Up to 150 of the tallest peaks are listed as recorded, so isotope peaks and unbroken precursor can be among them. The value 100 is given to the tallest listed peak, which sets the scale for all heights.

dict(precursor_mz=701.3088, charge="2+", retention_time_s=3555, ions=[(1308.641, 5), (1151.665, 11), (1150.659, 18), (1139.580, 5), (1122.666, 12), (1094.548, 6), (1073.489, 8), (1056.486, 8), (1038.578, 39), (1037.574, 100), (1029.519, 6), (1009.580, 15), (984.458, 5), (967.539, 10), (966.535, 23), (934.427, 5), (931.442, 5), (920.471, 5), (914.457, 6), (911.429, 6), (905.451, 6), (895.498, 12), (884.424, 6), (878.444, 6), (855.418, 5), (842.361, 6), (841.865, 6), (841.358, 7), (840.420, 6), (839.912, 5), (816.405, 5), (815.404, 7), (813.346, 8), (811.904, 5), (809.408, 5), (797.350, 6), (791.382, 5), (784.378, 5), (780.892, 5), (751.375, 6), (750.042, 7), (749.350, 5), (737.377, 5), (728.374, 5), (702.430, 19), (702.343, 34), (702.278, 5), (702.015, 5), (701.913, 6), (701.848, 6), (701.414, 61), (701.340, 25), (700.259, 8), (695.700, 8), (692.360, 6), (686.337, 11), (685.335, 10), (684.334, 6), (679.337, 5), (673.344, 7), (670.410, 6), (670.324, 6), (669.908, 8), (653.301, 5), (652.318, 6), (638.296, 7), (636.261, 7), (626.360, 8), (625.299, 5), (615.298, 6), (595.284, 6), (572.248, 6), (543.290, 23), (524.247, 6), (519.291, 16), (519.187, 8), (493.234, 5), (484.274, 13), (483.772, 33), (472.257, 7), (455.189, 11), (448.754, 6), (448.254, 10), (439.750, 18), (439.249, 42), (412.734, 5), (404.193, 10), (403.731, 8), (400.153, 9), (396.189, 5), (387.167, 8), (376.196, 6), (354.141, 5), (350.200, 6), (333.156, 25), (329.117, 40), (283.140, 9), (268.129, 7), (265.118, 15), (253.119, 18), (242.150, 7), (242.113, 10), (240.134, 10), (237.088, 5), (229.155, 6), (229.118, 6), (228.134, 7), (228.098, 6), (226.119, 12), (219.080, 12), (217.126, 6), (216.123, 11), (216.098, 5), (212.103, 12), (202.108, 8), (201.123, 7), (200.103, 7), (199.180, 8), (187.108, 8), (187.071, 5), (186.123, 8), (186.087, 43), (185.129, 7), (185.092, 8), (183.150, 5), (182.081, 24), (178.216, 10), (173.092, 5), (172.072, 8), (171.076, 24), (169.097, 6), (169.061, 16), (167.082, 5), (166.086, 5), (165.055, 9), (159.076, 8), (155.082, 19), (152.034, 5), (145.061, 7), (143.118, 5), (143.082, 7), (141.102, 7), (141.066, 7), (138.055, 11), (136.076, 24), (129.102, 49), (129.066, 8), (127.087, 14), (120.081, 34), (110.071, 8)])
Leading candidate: GQFAGQLGDGAAM[Oxidation]Y
Estimated confidence: 0.99
PTMs: oxidation on M13; Elemental formula: C60H88N16O21S; Calculated monoisotopic mass: 1400.6031 Da; Precursor error: -0.0 ppm; Cleavages seen: 7 of 13; Source protein: Protein adenylyltransferase SelO, mitochondrial (SELENOO, Q9BVL4); Residues: 146-159; Protein's organism: Homo sapiens; Observed mass: 1400.603 Da
Labelled peaks:
- b2, 186.09
- y2, 329.12
- imm. F, 120.08
- b3, 333.16
- y1, 182.08
- imm. Y, 136.08
- b2-17, 169.06
- y2-64, 265.12
- b4, 404.19
- b7-17, 685.34
- y3, 400.15
- y8, 813.35
- b4-17, 387.17
- int GAA, 200.10
- y7-64, 636.26
- a4, 376.20
- b6-17, 572.25
- y10-64, 934.43
- b11-18, 984.46
- y8-64, 749.35

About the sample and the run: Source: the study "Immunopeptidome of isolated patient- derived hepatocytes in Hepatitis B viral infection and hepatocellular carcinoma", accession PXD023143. Species sampled: Homo sapiens. Recorded for this sample: extract: HLA-I bound peptides (immunoprecipitation). Undigested sample; no protease applied. Acquisition details: instrument Orbitrap Fusion Lumos, fragmentation HCD.